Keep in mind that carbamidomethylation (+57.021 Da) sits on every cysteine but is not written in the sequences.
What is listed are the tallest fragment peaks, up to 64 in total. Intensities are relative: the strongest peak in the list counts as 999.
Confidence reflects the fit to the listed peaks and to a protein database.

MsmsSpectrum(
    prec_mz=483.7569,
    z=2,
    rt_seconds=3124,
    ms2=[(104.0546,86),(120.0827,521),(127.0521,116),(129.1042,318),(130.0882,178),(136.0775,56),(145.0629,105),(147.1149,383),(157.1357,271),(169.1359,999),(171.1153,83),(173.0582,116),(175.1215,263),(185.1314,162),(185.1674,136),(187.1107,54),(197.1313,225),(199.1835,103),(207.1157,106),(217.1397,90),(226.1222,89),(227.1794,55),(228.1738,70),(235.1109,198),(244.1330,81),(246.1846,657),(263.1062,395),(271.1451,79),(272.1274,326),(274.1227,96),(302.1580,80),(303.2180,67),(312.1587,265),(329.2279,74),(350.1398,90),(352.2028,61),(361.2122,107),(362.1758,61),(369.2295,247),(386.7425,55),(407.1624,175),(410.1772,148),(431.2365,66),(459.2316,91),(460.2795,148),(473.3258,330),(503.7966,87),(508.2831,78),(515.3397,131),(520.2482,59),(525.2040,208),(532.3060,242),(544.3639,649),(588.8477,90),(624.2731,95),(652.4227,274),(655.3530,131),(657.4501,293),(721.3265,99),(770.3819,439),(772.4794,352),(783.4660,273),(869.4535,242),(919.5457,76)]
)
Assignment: PVDFFDVK
Posterior probability: 0.99
PTMs: none
Precursor error: +13.9 ppm
Backbone bonds with an ion: 7 of 7
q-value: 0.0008
Source protein: Phenylalanine--tRNA ligase beta subunit (pheT, A0A1D2L887)
Protein positions: 619-626
Species: Brochothrix thermosphacta
Observed mass: 965.499 Da
Assigned peaks: 169.1359 is a2; 246.1846 is y2; 120.0827 is F immonium; 770.3819 is y6; 147.1149 is y1; 129.1042 is y1-H2O; 312.1587 is b3; 869.4535 is y7; 197.1313 is b2; 525.2040 is int DFFD; 130.0882 is y1-NH3; 410.1772 is int DFF; 655.3530 is y5; 361.2122 is y3; 721.3265 is b6; 459.2316 is b4; 508.2831 is y4; 228.1738 is y2-H2O; 431.2365 is a4; 362.1758 is int VDF

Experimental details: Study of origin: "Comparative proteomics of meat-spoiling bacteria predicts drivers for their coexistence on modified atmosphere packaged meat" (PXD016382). The sample: material: bacterial cells; medium: meat simulation medium; time: exponential growth phase. Protease used: trypsin. Acquired on Q Exactive HF-X with HCD.